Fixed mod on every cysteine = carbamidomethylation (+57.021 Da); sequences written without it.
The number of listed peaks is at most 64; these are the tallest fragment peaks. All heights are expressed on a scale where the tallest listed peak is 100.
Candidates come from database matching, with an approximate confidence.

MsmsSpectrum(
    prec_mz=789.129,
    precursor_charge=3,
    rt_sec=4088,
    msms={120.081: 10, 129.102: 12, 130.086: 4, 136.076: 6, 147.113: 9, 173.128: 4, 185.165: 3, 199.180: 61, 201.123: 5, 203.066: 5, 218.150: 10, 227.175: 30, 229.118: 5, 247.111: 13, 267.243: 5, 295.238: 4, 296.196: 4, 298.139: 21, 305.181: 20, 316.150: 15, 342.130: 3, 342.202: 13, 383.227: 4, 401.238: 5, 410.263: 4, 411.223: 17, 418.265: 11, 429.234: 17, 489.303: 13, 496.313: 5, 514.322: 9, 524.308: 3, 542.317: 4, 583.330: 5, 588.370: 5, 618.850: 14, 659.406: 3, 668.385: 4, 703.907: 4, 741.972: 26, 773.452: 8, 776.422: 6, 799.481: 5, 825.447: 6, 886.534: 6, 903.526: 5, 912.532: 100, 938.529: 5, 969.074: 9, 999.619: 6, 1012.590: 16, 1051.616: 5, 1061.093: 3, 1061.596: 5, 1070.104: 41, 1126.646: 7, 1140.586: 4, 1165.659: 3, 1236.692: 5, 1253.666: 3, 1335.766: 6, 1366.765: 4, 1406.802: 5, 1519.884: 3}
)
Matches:
  LLDSLPEDTRLILLNAVALSAK: 99%
Mods: none | Formula: C106H185N27O33 | Monoisotopic mass: 2364.3628 Da | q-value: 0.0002
Fragment matches:
y1	147.113
y2	218.150
y3	305.181
y4	418.265
y5	489.303
y6	588.370
y7	659.406
y8	773.452
y9	886.534
y10	999.619
y14++	741.972
y15++	799.481
y17++	912.532
y18++	969.074
y19++	1012.590
y20++	1070.104
y21++	1126.646
b2	227.175
b3	342.202
b4	429.234
b5	542.317
b10	1140.586
b11	1253.666
b12	1366.765
y1-H2O	129.102
y1-NH3	130.086
y2-NH3	201.123
y4-NH3	401.238
y17-H2O++	903.526
y20-H2O++	1061.093
y20-NH3++	1061.596
b4-H2O	411.223
b5-H2O	524.308
a2	199.180
a5	514.322
DS internal	203.066
LD internal	229.118
LDS-H2O internal	298.139
LDS internal	316.150
PED internal	342.130

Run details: Protease used: trypsin. The peptides were measured on Q Exactive HF-X.